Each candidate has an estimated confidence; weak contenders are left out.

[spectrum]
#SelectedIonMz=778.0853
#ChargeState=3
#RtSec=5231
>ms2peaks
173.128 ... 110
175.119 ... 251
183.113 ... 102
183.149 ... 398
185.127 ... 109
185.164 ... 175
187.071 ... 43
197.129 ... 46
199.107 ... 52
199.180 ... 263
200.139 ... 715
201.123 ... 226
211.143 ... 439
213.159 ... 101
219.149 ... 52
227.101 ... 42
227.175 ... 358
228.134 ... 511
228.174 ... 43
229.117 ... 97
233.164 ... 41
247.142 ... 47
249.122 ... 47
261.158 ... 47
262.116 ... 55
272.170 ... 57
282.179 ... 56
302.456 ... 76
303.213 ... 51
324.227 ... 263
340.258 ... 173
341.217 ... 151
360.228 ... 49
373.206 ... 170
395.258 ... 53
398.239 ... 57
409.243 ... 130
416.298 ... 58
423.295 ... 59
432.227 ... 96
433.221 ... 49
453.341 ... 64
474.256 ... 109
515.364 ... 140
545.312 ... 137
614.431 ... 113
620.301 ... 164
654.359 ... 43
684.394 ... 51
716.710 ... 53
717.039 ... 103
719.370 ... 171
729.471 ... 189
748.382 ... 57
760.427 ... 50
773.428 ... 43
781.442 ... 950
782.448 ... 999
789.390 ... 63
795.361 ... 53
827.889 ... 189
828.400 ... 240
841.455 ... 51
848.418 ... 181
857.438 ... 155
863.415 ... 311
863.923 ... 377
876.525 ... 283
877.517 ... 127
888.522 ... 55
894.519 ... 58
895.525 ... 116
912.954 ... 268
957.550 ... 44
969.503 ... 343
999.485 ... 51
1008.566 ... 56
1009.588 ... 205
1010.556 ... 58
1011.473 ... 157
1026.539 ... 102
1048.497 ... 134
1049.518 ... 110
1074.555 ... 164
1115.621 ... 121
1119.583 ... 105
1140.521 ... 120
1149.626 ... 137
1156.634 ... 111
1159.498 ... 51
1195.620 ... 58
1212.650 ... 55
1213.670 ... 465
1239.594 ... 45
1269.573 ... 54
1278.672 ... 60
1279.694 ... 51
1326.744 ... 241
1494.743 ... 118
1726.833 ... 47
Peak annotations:
175.119	y1
303.213	y2
416.298	y3
515.364	y4
614.431	y5
729.471	y6
876.525	y7
1149.626	y9
1278.672	y10
1494.743	y12
827.889	y13^2
863.415	y14^2
912.954	y15^2
969.503	y16^2
1074.555	y18^2
716.710	y18^3
185.127	b2
282.179	b3
395.258	b4
200.139	y3-NH3^2
324.227	internal LPL
423.295	internal PLLV
654.359	internal PLLVAC(+57.02)
717.039	y18^3 13C
863.923	y14^2 13C
Best candidate: ALPLLVAC(+57.02)SEEC(+57.02)IFDVVLKR
Confidence: very strong
Modified residues: carbamidomethylation on C8 and carbamidomethylation on C12; Calculated mass: 2331.2331 Da; Mass error: +0.4 ppm; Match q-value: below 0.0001; Protein match: Uncharacterized protein (107980454, A0A7M7QVB9); Location: 154-173; Observed mass: 2331.234 Da; Residues whose order the peaks leave open: A1-L2, S9-E10, C12-I13
Further peaks fit a co-eluting peptide: NILGFNIPPLTPEK (2+, m/z 776.94): b2 228.134, b3 341.217, y3 373.206, b4 398.239, y4 474.256, y7 781.442, y8 894.519, y9 1008.566, y11 1212.650

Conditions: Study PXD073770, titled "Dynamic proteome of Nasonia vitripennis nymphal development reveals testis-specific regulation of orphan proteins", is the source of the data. Material from Nasonia vitripennis was analysed. Digestion protease: trypsin. Note that the instrument was Q Exactive HF.